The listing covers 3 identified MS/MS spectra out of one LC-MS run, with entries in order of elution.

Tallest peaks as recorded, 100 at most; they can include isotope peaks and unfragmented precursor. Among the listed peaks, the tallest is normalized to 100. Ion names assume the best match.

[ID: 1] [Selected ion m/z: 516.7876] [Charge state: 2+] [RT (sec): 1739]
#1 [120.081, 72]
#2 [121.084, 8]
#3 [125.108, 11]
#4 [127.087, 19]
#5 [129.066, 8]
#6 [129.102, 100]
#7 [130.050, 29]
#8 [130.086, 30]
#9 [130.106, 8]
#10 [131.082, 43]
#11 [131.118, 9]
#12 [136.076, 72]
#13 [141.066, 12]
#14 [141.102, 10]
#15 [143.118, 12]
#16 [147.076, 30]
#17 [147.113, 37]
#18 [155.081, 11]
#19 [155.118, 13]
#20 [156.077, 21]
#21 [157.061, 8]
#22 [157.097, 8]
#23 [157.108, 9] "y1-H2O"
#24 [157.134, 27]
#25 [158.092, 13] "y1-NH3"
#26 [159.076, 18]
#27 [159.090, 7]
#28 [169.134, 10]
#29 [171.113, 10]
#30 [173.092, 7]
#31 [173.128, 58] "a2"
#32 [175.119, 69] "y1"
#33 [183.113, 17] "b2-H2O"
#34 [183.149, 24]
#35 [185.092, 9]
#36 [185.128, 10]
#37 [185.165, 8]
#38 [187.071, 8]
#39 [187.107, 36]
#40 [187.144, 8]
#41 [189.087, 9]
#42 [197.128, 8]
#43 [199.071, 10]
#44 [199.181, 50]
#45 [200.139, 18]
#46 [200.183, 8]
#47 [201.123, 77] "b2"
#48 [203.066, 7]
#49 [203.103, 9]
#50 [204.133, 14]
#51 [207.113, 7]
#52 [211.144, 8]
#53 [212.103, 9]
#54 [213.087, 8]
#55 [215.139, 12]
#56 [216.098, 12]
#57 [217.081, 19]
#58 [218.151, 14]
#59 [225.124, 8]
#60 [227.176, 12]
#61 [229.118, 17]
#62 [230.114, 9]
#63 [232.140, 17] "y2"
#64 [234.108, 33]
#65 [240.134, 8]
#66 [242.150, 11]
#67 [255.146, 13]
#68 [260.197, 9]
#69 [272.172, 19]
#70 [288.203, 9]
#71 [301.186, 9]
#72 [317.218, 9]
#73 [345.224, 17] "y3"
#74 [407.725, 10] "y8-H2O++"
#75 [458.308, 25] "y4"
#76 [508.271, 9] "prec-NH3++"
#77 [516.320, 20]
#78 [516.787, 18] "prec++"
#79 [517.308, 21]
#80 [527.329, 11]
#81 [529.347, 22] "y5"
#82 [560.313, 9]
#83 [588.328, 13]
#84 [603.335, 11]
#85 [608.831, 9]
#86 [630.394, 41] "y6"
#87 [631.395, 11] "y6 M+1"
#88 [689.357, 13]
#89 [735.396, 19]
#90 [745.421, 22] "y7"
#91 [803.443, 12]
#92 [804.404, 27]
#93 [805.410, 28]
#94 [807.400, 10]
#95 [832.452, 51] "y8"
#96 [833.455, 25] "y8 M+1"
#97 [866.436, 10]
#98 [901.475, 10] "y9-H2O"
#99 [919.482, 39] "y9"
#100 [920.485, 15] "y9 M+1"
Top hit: LSSDTALLGR
How sure: 99%

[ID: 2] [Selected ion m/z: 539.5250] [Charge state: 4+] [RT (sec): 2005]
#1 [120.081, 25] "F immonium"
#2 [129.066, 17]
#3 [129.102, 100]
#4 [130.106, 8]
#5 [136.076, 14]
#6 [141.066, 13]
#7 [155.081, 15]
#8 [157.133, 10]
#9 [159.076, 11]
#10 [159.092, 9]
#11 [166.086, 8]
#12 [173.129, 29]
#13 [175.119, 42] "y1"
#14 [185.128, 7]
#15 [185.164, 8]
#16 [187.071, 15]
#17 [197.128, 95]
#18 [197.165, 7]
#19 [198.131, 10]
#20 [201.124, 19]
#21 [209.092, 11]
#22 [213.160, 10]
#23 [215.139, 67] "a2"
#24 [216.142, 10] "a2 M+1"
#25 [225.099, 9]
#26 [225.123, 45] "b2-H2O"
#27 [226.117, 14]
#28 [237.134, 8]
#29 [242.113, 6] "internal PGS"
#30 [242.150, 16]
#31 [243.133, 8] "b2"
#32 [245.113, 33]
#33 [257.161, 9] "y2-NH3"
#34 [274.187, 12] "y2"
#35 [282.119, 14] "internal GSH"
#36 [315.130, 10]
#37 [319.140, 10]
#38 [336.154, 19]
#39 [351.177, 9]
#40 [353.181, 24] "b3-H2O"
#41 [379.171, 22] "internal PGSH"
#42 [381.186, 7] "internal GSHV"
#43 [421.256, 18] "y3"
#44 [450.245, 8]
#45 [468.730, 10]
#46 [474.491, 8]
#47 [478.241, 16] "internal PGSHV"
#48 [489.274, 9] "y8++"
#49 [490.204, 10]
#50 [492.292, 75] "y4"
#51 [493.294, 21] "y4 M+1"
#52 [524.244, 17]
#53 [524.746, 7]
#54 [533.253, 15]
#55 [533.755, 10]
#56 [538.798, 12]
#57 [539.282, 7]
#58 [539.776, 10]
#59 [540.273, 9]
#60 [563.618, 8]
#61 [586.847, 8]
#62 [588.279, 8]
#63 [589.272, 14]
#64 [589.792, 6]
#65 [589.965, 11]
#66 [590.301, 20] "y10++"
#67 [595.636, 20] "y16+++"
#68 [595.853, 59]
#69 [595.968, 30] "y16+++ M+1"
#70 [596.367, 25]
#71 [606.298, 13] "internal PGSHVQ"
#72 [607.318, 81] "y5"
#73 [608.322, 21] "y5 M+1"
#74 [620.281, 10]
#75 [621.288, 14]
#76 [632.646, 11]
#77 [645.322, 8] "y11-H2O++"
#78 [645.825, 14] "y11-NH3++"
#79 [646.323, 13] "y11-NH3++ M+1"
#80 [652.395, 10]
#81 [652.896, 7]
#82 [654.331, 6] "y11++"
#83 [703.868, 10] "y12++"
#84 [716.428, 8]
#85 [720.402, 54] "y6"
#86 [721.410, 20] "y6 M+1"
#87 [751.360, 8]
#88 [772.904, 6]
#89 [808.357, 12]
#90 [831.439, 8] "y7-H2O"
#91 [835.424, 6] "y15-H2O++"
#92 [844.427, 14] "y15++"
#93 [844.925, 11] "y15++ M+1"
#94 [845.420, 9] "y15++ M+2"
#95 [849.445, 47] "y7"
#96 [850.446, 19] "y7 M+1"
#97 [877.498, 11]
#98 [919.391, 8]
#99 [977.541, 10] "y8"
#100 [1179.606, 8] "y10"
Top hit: ELQPGSHVQSDKEIDAFVR
How sure: 99%

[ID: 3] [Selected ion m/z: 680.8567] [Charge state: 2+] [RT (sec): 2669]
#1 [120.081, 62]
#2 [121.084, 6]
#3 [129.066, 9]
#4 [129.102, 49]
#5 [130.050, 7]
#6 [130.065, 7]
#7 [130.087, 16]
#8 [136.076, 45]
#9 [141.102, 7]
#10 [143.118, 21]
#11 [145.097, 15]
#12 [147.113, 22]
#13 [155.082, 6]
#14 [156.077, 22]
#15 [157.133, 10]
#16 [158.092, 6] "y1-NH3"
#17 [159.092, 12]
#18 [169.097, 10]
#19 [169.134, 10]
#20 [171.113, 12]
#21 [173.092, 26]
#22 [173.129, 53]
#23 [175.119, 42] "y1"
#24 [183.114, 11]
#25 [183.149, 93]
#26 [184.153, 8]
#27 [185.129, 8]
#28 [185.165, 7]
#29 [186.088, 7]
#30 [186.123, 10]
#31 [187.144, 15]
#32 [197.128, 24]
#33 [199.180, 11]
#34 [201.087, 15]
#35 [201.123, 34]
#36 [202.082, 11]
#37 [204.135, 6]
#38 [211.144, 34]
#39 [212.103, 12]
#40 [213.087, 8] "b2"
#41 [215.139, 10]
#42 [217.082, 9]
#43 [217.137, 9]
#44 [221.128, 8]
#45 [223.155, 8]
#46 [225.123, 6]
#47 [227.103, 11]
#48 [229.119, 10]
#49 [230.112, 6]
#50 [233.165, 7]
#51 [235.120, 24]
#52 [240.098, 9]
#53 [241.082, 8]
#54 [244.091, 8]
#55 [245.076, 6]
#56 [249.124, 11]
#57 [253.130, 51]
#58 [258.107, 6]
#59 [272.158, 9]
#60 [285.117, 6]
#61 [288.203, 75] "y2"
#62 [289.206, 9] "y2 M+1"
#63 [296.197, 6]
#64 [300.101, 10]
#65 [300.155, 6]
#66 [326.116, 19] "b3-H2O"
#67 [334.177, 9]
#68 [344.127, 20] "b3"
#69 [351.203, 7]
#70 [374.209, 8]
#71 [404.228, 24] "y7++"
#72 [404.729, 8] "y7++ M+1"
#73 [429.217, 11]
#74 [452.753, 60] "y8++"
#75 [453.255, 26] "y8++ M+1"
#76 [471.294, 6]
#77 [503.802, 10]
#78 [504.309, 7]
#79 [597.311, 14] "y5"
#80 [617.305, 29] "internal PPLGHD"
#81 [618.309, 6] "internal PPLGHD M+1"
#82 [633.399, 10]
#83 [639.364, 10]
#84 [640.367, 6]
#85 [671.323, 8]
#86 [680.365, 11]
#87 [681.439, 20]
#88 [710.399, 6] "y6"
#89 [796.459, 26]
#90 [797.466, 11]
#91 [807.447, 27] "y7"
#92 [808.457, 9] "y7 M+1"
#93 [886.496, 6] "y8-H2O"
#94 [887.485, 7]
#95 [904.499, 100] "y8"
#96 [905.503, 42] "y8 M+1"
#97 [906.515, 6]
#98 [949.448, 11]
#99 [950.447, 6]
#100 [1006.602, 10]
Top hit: [Gln->pyro-Glu]-QTMIPPLGHDLR
How sure: 99%

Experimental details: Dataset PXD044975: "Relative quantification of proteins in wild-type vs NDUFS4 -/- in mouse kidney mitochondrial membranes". Material from Mus musculus was analysed. Recorded for this sample: material: kidney mitochondrial membranes; genotype: wild type; health: healthy; time: age 4-5 weeks. The protein sample was treated with trypsin for digestion. The peptide ions were fragmented by HCD; the mass spectrometer was Q Exactive HF.